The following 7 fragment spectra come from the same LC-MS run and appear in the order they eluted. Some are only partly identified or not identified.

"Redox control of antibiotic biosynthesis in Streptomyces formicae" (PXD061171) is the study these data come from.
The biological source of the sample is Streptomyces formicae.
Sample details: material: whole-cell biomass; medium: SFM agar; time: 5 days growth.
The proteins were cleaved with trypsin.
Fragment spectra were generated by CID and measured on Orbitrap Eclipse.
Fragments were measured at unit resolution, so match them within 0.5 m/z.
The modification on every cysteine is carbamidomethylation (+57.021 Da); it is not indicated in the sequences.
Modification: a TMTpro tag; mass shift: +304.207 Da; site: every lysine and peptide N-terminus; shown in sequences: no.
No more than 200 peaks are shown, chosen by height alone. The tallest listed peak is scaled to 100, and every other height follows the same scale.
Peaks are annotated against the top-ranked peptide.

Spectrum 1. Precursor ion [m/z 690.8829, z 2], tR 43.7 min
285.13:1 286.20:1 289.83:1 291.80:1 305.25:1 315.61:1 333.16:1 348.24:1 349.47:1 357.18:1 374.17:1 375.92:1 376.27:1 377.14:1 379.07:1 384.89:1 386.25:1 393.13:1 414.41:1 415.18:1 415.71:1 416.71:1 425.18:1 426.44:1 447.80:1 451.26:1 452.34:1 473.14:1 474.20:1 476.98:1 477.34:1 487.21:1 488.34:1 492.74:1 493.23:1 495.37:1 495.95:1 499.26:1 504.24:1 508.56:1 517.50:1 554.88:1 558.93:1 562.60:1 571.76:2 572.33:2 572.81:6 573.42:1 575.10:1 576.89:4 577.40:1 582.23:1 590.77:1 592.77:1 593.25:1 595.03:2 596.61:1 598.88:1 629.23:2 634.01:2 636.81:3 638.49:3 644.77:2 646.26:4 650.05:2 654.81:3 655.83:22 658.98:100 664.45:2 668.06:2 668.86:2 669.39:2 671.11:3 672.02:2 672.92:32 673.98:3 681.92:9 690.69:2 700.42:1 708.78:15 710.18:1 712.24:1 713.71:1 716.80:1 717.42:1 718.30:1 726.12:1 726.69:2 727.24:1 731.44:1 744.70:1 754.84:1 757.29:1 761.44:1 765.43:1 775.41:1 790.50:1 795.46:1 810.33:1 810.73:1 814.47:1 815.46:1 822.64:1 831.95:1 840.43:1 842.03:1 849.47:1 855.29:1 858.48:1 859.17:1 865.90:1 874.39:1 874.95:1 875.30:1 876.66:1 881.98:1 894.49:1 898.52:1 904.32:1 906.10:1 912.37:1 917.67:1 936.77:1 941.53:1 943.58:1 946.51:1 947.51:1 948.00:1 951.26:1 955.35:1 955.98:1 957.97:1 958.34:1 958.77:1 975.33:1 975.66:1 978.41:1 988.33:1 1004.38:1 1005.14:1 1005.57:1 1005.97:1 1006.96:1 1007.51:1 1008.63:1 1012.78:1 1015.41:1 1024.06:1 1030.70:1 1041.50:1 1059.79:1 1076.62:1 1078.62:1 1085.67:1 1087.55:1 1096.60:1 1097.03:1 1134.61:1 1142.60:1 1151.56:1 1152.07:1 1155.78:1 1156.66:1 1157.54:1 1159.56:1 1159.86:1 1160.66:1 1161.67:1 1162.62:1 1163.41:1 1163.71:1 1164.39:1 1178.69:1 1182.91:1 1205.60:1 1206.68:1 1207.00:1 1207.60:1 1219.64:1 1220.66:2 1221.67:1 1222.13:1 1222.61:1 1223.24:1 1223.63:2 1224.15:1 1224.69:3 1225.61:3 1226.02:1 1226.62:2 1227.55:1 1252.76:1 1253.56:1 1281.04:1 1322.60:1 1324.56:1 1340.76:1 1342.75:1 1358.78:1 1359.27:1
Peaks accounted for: 681.92 (precursor-18^2+)
Match: ATM(ox)GNVIAQR
How sure: possible, 60%
Other possibilities: other - possible, 40%

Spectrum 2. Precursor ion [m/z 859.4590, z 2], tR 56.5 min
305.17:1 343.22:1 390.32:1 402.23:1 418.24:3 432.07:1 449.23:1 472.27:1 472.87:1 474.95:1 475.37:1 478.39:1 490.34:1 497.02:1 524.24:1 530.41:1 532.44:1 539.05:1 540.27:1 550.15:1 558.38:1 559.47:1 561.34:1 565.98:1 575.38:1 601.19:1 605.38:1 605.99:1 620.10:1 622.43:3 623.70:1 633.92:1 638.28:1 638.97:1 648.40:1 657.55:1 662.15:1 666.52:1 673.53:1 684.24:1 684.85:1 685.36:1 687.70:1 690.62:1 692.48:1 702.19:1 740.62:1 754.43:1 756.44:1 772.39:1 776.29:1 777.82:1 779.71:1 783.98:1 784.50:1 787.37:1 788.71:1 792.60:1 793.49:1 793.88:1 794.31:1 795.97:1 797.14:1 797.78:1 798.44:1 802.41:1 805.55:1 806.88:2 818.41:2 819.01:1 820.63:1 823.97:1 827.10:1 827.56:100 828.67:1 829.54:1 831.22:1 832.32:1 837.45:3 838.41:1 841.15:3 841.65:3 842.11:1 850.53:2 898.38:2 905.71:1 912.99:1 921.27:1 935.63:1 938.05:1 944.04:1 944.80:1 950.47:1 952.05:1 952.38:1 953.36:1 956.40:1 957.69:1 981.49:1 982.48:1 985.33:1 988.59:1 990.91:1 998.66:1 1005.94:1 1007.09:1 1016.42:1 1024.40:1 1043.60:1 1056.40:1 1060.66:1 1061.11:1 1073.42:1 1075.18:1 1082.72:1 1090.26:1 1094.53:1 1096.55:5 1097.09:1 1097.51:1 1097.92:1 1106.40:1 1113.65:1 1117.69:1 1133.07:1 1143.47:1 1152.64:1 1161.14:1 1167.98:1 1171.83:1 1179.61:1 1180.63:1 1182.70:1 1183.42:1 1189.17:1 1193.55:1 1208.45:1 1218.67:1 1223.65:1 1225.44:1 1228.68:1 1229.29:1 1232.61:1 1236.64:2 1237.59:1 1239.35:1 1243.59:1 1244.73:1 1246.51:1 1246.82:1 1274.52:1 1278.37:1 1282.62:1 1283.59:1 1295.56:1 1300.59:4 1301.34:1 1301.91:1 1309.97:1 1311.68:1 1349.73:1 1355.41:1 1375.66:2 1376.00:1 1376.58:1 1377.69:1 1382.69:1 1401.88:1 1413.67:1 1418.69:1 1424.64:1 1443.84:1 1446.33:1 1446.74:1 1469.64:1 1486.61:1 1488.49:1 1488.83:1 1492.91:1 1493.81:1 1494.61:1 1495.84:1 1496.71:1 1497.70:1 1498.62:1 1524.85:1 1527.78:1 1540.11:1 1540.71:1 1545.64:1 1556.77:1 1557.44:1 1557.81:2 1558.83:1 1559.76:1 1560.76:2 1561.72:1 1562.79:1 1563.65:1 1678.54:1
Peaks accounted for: 898.38 (y8), 1096.55 (y10 +PT), 1300.59 (y12 +GM(ox)), 418.24 (b1 +L), 850.53 (precursor-18^2+)
Match: LGM(ox)PTPVTEEAPR
How sure: probable, 90%
Calculated monoisotopic mass: 1716.9041 Da
Share of listed intensity explained: 8%
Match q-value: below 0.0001
Stretches of unproven order: G2-M3, P4-T5, P6-R13

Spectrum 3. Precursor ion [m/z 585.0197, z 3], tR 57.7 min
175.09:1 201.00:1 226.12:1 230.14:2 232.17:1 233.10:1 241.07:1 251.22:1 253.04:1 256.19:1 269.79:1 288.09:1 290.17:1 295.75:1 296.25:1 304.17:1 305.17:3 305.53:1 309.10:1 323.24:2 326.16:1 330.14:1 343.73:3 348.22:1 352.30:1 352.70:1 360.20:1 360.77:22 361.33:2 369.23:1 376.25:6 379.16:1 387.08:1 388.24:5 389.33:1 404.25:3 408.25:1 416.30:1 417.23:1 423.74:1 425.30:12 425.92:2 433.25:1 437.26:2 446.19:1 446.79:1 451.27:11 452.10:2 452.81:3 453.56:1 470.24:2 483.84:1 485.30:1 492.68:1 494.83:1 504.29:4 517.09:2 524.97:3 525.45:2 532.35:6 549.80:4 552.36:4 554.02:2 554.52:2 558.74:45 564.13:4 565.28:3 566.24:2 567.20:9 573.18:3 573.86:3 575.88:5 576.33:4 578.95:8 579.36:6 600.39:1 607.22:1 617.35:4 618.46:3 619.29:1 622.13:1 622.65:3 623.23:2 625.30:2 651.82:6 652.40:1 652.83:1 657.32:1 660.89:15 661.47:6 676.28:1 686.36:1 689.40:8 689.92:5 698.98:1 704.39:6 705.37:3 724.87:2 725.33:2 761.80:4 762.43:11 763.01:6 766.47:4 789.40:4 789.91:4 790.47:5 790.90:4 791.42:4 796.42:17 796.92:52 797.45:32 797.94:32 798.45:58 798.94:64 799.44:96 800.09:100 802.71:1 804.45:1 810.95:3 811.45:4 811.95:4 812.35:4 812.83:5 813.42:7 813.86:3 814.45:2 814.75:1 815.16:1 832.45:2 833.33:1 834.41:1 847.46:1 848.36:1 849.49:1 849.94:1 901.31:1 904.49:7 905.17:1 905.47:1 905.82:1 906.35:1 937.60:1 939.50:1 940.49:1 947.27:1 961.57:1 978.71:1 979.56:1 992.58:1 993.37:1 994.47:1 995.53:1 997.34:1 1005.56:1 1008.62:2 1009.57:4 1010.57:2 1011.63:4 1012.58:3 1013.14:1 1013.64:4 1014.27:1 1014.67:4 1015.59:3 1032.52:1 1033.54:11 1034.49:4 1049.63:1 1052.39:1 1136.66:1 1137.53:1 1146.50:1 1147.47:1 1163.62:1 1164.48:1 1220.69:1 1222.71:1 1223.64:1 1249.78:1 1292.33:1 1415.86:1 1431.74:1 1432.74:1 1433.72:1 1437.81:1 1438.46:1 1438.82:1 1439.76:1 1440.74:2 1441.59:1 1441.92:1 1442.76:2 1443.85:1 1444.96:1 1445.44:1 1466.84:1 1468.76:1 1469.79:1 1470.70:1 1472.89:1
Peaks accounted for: 451.27 (y1 +K), 360.77 (y3^2+ +LR), 425.30 (y4^2+ +E), 525.45 (y6^2+ +AE), 660.89 (y9^2+ +ALS), 689.40 (y10^2+ +G), 376.25 (b1 +A), 504.29 (b3 +GA), 617.35 (b4 +L), 704.39 (b5 +S), 388.24 (b6^2+ +A), 904.49 (b7 +E), 452.81 (b7^2+), 1033.54 (b8 +E), 573.86 (b9^2+ +L), 452.10 (y1 isotope), 705.37 (b5 isotope), 1034.49 (b8 isotope)
Match: AGALSAEELRK
How sure: probable, 90%
Calculated monoisotopic mass: 1752.0391 Da
Share of listed intensity explained: 14%
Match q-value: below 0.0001
Stretches of unproven order: none

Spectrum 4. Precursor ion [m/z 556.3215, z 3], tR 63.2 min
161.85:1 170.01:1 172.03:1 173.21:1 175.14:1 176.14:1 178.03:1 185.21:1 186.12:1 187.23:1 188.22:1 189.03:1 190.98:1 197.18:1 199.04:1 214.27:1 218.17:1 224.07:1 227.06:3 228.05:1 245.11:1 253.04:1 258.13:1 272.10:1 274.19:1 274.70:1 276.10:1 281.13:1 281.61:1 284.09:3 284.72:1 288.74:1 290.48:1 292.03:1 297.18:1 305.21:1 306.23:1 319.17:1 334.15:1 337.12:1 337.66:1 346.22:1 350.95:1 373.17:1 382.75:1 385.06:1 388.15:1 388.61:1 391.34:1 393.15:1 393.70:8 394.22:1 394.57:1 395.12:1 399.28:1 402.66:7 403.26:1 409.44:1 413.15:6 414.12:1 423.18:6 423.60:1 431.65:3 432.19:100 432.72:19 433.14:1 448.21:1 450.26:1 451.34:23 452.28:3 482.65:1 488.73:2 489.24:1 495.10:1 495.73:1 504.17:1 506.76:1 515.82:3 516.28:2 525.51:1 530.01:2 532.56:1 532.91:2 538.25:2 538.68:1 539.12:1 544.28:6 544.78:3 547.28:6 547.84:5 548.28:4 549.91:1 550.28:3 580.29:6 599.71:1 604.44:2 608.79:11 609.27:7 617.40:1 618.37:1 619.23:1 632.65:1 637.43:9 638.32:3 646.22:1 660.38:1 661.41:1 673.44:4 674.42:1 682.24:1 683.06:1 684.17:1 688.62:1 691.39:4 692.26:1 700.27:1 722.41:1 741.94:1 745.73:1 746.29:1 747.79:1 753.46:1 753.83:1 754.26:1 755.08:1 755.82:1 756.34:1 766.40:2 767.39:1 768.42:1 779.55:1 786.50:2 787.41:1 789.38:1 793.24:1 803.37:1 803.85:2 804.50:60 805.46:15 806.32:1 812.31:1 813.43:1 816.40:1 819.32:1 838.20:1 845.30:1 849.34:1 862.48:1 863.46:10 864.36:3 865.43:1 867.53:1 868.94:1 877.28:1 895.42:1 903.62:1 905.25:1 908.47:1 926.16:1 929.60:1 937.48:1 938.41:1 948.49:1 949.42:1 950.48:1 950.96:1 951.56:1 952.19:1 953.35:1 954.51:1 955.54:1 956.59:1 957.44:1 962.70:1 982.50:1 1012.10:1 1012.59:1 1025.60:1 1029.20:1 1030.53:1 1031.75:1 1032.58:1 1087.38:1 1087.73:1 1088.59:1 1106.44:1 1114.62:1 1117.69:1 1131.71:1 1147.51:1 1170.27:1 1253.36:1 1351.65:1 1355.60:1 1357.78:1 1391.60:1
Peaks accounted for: 451.34 (y1 +K), 580.29 (y2 +E), 637.43 (y3 +G), 863.46 (y5 +PE), 432.19 (y5^2+), 691.39 (b4), 804.50 (b5 +L), 402.66 (b5^2+), 515.82 (b7^2+ +PE), 544.28 (b8^2+ +G), 608.79 (b9^2+ +E), 673.44 (b4-18), 786.50 (b5-18), 393.70 (b5-18^2+), 550.28 (precursor-18^3+), 452.28 (y1 isotope), 638.32 (y3 isotope), 674.42 (b4-18 isotope), 692.26 (b4 isotope), 787.41 (b5-18 isotope), 805.46 (b5 isotope), 864.36 (y5 isotope)
Match: GLESLPEGEK
How sure: confident, 99%
Calculated monoisotopic mass: 1665.9434 Da
Share of listed intensity explained: 65%
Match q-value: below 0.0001
Stretches of unproven order: G1-S4, P6-E7

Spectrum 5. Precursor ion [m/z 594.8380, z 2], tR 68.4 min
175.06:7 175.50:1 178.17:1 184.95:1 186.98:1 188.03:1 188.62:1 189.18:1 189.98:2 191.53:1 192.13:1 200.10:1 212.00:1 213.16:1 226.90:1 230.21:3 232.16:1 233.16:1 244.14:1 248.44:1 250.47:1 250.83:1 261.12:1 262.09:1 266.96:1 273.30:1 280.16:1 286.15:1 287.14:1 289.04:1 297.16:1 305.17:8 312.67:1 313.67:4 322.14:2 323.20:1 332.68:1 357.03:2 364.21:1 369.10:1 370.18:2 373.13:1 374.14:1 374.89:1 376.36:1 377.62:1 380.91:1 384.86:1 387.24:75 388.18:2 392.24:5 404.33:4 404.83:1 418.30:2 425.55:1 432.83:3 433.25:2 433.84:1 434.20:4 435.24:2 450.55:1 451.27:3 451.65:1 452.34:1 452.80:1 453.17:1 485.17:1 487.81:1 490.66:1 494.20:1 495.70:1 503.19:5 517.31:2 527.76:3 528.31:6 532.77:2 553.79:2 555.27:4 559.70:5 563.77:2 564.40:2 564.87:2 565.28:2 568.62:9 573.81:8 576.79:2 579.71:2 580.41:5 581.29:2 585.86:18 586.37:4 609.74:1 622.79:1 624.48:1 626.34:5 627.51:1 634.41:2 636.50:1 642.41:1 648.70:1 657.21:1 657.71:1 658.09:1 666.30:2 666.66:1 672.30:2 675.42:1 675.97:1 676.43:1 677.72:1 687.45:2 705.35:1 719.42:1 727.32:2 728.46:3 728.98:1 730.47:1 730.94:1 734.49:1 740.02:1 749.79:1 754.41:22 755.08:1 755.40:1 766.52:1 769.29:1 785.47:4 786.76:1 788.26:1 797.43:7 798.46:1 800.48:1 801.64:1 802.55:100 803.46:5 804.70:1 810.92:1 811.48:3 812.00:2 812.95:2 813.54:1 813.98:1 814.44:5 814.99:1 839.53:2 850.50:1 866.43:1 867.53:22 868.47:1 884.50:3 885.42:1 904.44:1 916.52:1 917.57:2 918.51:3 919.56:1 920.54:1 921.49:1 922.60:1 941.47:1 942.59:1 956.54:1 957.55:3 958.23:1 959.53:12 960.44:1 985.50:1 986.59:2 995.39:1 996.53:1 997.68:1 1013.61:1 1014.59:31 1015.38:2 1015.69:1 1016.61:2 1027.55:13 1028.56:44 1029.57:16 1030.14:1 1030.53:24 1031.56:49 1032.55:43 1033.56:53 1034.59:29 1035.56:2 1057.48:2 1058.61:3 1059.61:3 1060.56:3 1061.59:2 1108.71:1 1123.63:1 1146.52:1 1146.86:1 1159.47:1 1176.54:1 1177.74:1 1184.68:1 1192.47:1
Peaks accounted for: 175.06 (y1 +R), 322.14 (y2 +F), 634.41 (y5 +AQI), 797.43 (y6 +Y), 392.24 (b1 +S), 555.27 (b2 +Y), 626.34 (b3 +A), 754.41 (b4 +Q), 867.53 (b5 +I), 1014.59 (b6 +F), 305.17 (y2-17), 418.30 (y3-17), 839.53 (a5), 585.86 (precursor-18^2+), 627.51 (b3 isotope), 798.46 (y6 isotope), 868.47 (b5 isotope)
Match: SYAQIFR
How sure: probable, 90%
Calculated monoisotopic mass: 1187.6623 Da
Share of listed intensity explained: 17%
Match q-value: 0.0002
Stretches of unproven order: none

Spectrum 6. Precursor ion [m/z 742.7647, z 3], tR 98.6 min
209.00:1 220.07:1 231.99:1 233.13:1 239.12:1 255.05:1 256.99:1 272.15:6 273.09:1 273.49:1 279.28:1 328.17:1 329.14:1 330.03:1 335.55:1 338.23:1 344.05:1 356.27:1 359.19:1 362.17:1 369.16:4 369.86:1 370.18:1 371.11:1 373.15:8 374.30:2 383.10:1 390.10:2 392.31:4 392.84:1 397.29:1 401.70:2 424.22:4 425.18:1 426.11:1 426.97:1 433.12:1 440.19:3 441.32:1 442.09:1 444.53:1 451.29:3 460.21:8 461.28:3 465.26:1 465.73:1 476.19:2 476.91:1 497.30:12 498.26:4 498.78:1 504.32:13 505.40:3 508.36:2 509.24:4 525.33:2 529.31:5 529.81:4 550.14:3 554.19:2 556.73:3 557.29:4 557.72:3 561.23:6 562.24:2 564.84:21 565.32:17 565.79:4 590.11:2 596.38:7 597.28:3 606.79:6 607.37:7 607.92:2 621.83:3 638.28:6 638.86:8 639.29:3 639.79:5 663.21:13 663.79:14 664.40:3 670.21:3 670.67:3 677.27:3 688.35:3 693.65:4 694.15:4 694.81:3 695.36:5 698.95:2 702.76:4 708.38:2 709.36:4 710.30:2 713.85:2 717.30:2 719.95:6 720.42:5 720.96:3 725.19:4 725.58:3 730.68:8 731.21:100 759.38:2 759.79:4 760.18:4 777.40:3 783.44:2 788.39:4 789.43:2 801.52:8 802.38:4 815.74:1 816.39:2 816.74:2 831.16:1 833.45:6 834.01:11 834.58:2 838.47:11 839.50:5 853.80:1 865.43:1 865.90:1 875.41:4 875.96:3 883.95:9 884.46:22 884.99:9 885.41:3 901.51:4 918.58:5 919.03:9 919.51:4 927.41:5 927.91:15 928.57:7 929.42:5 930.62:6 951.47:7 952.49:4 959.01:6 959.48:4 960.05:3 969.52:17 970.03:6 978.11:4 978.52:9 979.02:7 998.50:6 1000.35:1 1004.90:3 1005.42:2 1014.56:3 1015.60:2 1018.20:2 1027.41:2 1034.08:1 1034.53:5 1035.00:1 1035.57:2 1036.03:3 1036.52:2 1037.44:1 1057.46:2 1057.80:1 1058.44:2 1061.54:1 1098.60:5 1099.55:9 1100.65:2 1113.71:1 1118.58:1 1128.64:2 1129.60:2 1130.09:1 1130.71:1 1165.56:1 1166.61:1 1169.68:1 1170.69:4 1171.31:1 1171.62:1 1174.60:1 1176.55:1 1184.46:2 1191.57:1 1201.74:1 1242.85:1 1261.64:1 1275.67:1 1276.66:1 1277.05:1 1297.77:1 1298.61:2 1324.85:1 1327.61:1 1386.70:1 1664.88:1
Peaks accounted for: 373.15 (y3 +TPR), 460.21 (y4 +S), 561.23 (y5 +T), 901.51 (y8 +LNL), 1014.56 (y9 +L), 816.39 (b5), 663.79 (b10^2+), 719.95 (b11^2+ +L), 927.91 (b15^2+), 978.52 (b16^2+ +T), 883.95 (b14^2+ or y17-18^2+), 919.03 (b15-17^2+ or b15-18^2+), 969.52 (b16-17^2+ or b16-18^2+), 374.30 (y3 isotope), 461.28 (y4 isotope), 562.24 (y5 isotope), 1015.60 (y9 isotope)
Match: HTEGSALLVLLNLTSTPR
How sure: confident, 99%
Calculated monoisotopic mass: 2225.2704 Da
Share of listed intensity explained: 15%
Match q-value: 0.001
Stretches of unproven order: H1-S5, A6-V9, N12-L13, P17-R18

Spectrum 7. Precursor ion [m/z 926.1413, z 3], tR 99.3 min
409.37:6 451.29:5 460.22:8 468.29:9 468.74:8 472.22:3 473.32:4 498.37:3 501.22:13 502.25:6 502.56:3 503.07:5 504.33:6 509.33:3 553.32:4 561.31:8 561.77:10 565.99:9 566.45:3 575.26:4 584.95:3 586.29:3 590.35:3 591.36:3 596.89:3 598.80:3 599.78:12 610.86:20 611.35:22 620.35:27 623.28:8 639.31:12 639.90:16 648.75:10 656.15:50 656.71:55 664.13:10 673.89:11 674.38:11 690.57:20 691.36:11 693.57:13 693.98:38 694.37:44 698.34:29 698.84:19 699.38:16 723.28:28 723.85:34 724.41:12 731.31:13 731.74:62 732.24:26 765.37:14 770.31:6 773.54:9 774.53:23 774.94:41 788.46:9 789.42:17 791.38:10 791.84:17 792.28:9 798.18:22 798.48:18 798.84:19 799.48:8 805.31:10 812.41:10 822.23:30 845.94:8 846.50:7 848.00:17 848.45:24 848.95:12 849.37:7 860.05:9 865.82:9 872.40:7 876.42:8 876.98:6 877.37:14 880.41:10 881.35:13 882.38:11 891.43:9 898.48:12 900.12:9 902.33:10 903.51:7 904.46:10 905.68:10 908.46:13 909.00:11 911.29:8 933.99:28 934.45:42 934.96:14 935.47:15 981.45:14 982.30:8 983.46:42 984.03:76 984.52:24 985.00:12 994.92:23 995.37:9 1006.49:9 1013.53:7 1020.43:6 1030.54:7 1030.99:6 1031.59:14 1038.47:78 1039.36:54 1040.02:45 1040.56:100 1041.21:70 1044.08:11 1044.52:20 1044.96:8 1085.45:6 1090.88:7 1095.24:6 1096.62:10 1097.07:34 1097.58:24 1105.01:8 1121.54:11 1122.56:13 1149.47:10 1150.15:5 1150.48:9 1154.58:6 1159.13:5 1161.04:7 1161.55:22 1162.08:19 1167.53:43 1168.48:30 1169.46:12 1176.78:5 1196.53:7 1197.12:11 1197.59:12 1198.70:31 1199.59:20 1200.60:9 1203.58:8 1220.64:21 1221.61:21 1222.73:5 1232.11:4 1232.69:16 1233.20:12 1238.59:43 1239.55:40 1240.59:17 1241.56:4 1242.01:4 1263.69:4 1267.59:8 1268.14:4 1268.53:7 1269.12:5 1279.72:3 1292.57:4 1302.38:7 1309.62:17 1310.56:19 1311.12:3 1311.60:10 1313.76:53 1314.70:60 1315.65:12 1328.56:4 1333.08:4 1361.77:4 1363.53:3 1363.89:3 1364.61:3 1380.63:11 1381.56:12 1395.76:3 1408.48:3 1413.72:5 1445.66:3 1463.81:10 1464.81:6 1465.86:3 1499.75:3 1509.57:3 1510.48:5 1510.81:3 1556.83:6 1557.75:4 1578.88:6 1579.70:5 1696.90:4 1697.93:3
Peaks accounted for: 460.22 (y4), 789.42 (y7 +VTE), 902.33 (y8 +L), 1198.70 (y11 +PAQ), 599.78 (y11^2+), 1313.76 (y12 +D), 1499.75 (y14 +SV), 1556.83 (y15 +G), 620.35 (b2 +WE), 788.46 (b4 +PA), 1006.49 (b6 +FA), 1121.54 (b7 +D), 1220.64 (b8 +V), 1463.81 (b11 +GSV), 1578.88 (b12 +D), 1044.08 (b17^2+), 994.92 (y19^2+ or b16^2+), 903.51 (y8 isotope), 1199.59 (y11 isotope), 1221.61 (b8 isotope), 1464.81 (b11 isotope), 1557.75 (y15 isotope), 1579.70 (b12 isotope)
Match: WEPAFADVGSVDPAQLVTEDGLR
How sure: probable, 90%
Calculated monoisotopic mass: 2775.4040 Da
Share of listed intensity explained: 11%
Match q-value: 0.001
Stretches of unproven order: W1-E2, P3-A4, F5-A6, S10-V11, P13-Q15, T18-E19, D20-R23